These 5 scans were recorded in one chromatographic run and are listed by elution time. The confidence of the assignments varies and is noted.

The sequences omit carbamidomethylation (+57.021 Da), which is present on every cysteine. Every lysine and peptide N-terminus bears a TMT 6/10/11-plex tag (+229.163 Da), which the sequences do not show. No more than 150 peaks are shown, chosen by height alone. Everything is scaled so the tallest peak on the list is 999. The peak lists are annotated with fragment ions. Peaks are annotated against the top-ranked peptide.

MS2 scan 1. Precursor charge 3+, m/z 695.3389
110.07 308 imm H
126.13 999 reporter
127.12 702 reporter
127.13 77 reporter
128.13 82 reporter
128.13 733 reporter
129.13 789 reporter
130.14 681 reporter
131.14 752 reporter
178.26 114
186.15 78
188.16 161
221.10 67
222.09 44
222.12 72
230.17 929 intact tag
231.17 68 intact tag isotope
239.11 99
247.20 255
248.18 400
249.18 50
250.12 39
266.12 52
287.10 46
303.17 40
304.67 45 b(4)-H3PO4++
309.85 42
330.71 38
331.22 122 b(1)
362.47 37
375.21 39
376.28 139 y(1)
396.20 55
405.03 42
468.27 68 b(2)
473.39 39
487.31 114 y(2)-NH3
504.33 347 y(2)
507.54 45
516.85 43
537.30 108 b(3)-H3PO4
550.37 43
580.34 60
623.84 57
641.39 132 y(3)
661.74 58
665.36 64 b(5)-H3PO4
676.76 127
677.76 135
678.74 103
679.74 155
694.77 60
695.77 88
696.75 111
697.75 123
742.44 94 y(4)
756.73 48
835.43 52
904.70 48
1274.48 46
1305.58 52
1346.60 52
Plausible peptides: {"THS[+79.9663]AGTS[+79.9663]PTITHQK": 0.60, "THS[+79.9663]AGT[+79.9663]SPTITHQK": 0.20, "THS[+79.9663]AGTSPT[+79.9663]ITHQK": 0.10}
The doubt is over which residue is modified.
Source protein: Insulin receptor substrate 1 (IRS1, P35568)

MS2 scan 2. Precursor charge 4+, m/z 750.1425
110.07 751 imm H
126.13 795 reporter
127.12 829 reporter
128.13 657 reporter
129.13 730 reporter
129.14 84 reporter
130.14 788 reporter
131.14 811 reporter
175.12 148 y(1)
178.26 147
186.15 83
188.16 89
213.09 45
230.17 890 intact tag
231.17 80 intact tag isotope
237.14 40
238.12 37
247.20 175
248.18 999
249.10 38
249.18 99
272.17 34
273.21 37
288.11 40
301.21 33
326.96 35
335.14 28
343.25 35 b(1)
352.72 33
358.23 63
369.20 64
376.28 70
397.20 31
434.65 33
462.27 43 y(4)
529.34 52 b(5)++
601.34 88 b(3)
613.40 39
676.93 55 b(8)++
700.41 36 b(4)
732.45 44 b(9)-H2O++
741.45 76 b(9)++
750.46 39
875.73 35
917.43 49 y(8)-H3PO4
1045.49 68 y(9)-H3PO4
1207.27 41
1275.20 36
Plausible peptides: {"LEEVKPVVEVHHQS[+79.9663]EQETSVR": 0.90, "LEEVKPVVEVHHQSEQETS[+79.9663]VR": 0.05}
The doubt is over which residue is modified.
Source protein: Isoform 6 of Dystonin (DST, Q03001-11)

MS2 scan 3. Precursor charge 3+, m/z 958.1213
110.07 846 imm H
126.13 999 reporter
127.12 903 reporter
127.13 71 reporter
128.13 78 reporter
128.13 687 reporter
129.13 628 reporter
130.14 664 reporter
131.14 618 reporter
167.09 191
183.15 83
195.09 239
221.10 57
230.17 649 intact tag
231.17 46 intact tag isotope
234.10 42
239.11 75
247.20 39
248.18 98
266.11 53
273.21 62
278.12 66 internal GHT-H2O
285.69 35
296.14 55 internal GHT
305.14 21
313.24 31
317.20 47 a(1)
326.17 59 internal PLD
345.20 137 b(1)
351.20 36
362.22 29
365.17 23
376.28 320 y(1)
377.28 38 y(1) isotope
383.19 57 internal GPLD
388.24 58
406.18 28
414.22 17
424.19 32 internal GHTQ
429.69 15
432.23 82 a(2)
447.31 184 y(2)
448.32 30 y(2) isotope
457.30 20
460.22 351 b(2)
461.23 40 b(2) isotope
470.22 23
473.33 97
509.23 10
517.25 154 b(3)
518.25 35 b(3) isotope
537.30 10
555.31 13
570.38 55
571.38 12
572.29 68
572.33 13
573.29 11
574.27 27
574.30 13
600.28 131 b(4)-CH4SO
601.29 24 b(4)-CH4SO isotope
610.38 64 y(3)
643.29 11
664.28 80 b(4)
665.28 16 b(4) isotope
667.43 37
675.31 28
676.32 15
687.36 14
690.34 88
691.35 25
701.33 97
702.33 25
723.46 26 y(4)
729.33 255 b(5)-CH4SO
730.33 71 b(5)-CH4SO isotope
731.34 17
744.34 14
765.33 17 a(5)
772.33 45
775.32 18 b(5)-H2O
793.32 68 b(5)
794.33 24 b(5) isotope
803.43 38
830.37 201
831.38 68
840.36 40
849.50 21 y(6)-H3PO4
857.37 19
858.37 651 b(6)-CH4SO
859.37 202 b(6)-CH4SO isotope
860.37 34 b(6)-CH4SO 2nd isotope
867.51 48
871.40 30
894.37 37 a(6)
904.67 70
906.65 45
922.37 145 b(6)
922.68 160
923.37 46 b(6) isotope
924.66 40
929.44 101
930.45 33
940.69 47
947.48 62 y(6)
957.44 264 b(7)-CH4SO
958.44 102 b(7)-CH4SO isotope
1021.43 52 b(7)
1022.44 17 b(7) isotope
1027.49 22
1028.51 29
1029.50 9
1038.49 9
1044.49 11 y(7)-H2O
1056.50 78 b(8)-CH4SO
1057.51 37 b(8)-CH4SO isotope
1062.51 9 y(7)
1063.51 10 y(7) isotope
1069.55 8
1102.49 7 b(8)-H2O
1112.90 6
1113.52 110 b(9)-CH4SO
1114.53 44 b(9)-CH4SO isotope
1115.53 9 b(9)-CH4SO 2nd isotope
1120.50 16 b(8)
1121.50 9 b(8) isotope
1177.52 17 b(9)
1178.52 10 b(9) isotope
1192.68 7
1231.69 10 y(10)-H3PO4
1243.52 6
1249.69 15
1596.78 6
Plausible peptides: {"DDGM[+15.9949]EEVVGHTQGPLDGS[+79.9663]LYAK": 0.90}
Source protein: Tensin-1 (TNS1, Q9HBL0)

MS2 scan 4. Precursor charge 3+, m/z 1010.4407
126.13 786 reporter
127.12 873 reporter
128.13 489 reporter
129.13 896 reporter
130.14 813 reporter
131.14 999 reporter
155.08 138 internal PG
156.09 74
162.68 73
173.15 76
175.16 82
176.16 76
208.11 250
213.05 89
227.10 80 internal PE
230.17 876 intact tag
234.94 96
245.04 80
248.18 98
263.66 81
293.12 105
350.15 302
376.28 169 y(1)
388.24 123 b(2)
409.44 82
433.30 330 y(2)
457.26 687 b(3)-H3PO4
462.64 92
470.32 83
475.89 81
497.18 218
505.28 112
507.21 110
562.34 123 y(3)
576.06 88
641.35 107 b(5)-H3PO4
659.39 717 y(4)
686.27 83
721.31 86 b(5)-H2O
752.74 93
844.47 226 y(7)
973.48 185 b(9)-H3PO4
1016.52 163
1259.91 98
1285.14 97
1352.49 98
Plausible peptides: {"TGS[+79.9663]PSSSASACS[+79.9663]PGGM[+15.9949]LSSAGGAPEGK": 0.55, "TGS[+79.9663]PSSSASACSPGGM[+15.9949]LS[+79.9663]SAGGAPEGK": 0.10, "TGS[+79.9663]PSSSASACSPGGM[+15.9949]LSS[+79.9663]AGGAPEGK": 0.10}
The doubt is over which residue is modified.

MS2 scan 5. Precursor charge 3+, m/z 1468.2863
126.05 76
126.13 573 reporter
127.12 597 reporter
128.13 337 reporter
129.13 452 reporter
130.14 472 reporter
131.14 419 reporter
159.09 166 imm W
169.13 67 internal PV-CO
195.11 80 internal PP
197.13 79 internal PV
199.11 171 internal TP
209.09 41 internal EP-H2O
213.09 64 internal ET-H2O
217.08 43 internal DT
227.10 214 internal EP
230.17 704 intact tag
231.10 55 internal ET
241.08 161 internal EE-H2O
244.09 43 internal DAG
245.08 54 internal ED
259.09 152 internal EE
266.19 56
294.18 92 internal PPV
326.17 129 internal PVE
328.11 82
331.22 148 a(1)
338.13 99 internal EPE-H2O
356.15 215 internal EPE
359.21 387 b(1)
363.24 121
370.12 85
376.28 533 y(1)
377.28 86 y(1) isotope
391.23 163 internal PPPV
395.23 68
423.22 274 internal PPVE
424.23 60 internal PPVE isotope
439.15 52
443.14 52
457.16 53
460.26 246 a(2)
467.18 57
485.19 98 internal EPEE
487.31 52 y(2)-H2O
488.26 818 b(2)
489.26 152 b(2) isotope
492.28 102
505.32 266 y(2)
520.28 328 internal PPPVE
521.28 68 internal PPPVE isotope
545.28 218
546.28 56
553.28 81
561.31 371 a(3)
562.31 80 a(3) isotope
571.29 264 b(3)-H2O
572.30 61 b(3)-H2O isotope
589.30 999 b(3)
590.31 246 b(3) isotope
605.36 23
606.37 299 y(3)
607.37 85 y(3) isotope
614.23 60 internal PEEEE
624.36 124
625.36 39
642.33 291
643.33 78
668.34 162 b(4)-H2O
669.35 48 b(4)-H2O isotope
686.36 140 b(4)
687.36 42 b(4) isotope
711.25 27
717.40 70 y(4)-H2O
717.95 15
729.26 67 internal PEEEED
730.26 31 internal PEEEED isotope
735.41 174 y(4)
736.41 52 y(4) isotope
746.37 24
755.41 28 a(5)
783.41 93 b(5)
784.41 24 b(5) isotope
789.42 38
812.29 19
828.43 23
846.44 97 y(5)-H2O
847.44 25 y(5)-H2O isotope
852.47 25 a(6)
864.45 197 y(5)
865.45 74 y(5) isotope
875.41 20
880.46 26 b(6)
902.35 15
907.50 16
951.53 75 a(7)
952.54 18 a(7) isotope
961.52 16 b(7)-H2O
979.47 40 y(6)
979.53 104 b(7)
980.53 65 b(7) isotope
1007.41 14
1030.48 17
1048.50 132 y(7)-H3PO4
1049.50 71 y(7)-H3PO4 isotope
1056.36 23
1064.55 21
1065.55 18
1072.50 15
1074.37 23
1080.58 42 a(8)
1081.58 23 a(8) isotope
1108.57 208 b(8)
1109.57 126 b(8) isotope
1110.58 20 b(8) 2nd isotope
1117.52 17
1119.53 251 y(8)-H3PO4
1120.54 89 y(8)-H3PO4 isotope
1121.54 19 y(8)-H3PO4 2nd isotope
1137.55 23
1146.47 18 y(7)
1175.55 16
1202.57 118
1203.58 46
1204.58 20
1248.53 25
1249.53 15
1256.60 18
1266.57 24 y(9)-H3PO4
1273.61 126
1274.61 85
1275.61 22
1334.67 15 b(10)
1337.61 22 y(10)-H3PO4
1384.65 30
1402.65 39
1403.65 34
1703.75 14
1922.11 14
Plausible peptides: {"EETPPPVEPEEEEDTEDAGLDDWEAM[+15.9949]AS[+79.9663]DEETEK": 0.99}
Source protein: Eukaryotic translation initiation factor 5B (EIF5B, O60841)

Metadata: Origin (species): Homo sapiens. Sample details: strain: SGBS; material: preadipocyte cells; extract: TiO2-enriched phosphopeptides; multiplexed conditions: control and GPR146 knockdown, 3 replicates each. Digestion enzyme: trypsin. Acquisition: HCD on Orbitrap Fusion Lumos.